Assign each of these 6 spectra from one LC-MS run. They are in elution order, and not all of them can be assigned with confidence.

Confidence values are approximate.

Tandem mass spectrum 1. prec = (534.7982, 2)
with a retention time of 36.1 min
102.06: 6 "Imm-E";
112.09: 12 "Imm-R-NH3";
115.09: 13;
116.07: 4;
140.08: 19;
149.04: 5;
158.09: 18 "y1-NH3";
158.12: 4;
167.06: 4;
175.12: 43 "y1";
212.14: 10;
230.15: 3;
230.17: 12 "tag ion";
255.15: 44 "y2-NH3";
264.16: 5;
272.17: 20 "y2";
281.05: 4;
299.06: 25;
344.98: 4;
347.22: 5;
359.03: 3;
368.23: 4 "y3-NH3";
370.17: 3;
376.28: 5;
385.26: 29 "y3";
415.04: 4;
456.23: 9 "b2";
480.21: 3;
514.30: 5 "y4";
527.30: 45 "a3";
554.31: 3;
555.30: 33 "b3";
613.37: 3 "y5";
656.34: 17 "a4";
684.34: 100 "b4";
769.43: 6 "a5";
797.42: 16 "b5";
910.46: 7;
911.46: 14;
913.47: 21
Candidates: {"[+229.1629]-D[-18.0106]EVELPR": "75%", "[+229.1629]-DE[-18.0106]VELPR": "15%"}

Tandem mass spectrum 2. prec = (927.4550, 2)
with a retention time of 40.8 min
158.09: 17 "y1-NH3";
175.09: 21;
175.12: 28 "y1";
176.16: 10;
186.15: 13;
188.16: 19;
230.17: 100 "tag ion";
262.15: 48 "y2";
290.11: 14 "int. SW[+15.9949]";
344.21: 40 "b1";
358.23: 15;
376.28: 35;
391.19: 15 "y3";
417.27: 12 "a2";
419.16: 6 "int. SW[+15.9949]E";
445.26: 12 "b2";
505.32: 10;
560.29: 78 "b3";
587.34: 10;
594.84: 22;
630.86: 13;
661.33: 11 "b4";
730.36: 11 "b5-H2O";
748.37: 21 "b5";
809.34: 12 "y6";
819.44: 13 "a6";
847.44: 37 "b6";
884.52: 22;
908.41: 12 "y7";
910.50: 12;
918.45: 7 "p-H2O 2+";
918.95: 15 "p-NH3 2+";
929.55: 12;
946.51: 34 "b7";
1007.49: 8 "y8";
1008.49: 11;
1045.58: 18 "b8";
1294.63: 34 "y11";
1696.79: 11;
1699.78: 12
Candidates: {"[+229.1629]-NTDTSVVVSW[+15.9949]EESR": "70%"}

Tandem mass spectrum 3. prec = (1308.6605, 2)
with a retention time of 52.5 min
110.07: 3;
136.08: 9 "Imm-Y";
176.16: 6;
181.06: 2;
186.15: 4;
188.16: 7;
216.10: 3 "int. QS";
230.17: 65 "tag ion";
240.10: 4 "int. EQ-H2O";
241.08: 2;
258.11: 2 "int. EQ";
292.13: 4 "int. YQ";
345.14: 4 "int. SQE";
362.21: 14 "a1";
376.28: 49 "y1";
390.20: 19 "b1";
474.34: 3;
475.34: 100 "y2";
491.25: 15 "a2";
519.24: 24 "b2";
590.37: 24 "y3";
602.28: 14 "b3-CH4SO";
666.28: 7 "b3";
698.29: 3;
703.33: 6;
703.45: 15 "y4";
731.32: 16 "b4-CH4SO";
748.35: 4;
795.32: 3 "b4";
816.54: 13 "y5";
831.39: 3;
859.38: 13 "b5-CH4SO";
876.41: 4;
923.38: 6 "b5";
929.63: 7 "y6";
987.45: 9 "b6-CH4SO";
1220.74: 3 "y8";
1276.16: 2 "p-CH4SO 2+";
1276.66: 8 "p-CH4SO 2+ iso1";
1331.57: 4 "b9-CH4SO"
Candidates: {"[+229.1629]-C[+57.0215]EM[+15.9949]EQQSQEYQILLDVK[+229.1629] via the M+1 peak": "99%"}
Modifications: a TMT 6/10/11-plex tag on the N-terminus, carbamidomethylation on C1, oxidation on M3 and a TMT 6/10/11-plex tag on K17
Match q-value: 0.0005
Stretches of unproven order: Q6-E9, Y10-Q11

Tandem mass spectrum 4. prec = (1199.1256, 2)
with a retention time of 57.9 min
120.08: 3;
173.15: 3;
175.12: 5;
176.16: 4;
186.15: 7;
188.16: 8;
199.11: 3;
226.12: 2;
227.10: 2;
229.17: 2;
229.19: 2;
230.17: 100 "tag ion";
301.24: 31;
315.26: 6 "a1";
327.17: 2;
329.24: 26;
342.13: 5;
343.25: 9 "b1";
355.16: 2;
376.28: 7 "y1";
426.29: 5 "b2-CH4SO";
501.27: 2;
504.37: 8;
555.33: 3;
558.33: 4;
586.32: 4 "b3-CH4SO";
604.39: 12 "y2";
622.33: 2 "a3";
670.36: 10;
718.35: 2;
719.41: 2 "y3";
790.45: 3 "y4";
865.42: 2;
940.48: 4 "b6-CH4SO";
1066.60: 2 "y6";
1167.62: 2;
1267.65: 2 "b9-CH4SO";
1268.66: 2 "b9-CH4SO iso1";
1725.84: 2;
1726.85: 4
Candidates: {"[+229.1629]-LM[+15.9949]C[+57.0215]PQEIVDYIADK[+100.0160]K[+229.1629]": "35%"}

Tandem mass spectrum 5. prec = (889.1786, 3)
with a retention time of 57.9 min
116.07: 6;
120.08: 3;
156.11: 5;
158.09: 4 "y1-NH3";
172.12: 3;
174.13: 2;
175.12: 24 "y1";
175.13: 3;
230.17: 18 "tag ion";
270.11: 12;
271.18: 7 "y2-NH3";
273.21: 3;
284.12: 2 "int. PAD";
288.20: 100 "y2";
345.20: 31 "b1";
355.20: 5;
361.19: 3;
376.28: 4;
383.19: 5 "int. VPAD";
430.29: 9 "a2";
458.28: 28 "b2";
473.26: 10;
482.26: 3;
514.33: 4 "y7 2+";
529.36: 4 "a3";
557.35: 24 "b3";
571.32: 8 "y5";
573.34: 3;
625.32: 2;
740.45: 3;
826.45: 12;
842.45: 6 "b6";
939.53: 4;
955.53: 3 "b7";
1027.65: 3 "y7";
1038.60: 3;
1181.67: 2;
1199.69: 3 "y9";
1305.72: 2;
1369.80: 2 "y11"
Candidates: {"[+229.1629]-DIVP[+15.9949]GDIVEIAVGDK[+229.1629]VPADIR": "35%"}

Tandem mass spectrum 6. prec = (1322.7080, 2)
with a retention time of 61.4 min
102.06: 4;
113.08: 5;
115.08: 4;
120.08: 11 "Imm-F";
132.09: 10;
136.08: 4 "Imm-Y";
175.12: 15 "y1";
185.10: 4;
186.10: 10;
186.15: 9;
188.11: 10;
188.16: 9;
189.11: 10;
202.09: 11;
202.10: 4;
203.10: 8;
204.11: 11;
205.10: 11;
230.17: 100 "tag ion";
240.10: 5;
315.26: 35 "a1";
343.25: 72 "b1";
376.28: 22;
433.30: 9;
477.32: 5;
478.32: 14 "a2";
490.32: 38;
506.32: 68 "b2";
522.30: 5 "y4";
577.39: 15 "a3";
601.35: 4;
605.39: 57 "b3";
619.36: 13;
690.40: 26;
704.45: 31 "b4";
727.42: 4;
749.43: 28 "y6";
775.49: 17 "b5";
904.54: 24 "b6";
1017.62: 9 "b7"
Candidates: {"[+229.1629]-LYVVAELFTGSEELDNIFVTR": "99%"}
Modifications: a TMT 6/10/11-plex tag on the N-terminus
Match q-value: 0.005
Stretches of unproven order: F8-D15, N16-I17, F18-T20

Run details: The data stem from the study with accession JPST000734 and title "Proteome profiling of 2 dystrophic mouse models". The sample material stems from Mus musculus. Muscle cryosections lysed in SDS, filter-aided digestion with trypsin, TMT10plex labelling, IPG-IEF pH 3.7-4.9 peptide fractionation; nanoLC C18 with DMSO/formic acid gradient, Q Exactive data-dependent top-5 HCD. Sample details: strain: C57BL/6 background; material: tibialis anterior muscle; health: mixed: healthy and Duchenne muscular dystrophy models; time: 80 weeks of age; multiplexed genotypes: wild type, mdx, mdx52 (3 mice each); fraction: IEF fraction 19. Protease used: trypsin. Mass spectrometer Q Exactive, fragmentation HCD.